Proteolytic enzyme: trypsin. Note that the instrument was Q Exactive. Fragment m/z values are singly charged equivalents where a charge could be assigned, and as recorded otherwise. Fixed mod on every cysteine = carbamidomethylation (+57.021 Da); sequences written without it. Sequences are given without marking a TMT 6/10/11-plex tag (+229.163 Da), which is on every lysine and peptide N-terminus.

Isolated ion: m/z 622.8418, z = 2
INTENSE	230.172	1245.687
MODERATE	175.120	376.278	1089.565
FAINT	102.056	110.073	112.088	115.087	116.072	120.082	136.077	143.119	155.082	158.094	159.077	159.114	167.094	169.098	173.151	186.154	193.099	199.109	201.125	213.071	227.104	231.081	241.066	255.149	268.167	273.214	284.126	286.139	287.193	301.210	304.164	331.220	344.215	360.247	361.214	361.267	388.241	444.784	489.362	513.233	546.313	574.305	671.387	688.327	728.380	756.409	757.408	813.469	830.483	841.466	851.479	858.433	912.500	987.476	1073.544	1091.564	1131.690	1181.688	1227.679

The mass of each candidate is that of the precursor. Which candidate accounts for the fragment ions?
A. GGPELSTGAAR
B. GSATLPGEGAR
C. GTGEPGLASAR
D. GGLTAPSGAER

C. Compare the matched b and y ions: 3 for A, 4 for B, 8 for C and 5 for D.

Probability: 0.99
Assignments:
ion	m/z
imm. E	102.056
imm. R-NH3	112.088
y1-NH3	158.094
y1	175.120
cleaved tag	230.172
b1	287.193
a2	360.247
b2	388.241
a4	546.313
b4	574.305
y7	671.387
b6	728.380
a7	813.469
b7	841.466
b8	912.500